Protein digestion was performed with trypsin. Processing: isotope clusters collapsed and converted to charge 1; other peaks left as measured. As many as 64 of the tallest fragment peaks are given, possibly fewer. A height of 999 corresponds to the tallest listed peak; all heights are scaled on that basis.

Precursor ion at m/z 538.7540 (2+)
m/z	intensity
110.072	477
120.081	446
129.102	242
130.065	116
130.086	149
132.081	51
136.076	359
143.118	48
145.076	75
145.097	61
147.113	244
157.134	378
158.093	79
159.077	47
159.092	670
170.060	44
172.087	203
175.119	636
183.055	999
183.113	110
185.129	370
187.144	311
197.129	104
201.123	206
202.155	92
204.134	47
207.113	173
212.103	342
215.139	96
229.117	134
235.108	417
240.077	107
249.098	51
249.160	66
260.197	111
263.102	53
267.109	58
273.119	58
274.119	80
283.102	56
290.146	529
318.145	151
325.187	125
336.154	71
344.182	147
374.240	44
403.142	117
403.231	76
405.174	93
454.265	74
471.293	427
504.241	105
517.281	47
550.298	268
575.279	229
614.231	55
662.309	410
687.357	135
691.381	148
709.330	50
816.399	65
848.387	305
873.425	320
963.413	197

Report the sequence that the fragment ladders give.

Since the precursor at m/z 538.7540 has charge 2+, its neutral mass is 1075.493 Da.

Beginning at water plus a proton (19.018), read the y ions from the C-terminus:
y1 175.119: +156.101 = R
y2 290.146: +115.027 = D
y3 405.174: +115.028 = D
y4 504.241: +99.067 = V
y5 575.279: +71.038 = A
y6 662.309: +87.030 = S
y7 848.387: +186.078 = W
y8 963.413: +115.026 = D
Last y ion to whole peptide (MH+): 113.09 = L/I

Assigned peptide IDWSAVDDR, theoretical mass 1075.493 Da. Caveat: nothing in these steps tells L from I.

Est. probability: 99%
Peak annotations: 175.119: y1, 290.146: y2, 405.174: y3, 504.241: y4, 575.279: y5, 662.309: y6, 848.387: y7, 963.413: y8, 229.117: b2, 158.093: y1-NH3, 273.119: y2-NH3, 201.123: a2, 159.092: imm W